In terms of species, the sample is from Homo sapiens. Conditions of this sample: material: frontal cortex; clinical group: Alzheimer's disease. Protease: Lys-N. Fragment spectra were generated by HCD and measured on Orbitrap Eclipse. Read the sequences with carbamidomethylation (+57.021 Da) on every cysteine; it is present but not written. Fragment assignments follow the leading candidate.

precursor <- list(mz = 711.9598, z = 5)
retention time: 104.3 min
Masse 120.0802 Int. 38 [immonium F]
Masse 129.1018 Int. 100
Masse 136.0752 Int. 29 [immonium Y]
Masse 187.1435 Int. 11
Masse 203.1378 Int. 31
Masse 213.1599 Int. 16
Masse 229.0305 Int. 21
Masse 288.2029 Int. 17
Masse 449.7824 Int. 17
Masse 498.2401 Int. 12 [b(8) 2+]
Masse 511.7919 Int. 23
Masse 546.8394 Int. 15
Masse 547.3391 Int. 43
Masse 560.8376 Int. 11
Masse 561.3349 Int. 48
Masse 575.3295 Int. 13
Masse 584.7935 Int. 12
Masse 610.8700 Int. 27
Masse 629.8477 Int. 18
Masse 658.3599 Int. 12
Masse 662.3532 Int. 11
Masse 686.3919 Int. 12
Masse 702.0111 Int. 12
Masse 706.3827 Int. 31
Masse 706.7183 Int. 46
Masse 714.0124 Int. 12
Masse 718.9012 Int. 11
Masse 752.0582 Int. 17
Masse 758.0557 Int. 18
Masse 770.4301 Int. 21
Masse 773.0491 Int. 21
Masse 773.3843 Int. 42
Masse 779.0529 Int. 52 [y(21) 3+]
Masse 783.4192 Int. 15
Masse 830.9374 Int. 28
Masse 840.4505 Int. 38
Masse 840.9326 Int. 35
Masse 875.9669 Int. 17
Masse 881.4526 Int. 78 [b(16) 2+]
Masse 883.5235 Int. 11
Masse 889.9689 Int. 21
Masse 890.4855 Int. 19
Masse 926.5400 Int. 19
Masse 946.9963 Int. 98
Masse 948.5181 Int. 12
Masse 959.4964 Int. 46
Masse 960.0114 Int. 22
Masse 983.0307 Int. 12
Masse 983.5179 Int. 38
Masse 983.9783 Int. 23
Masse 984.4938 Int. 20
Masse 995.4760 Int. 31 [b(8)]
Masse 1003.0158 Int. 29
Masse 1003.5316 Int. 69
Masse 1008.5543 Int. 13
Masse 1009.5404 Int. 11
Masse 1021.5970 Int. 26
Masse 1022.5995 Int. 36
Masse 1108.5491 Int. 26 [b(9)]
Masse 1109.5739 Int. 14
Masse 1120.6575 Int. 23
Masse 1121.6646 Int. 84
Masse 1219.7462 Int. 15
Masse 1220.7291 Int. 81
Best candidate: KLAMQEFM[+15.9949]ILPVGAESFRDAM[+15.9949]RLGAEVYHTL
Reliability: very low
Alternative assignments: KLAM[+15.9949]QEFMILPVGAESFRDAM[+15.9949]RLGAEVYHTL (very low)
Measured neutral mass: 3554.763 Da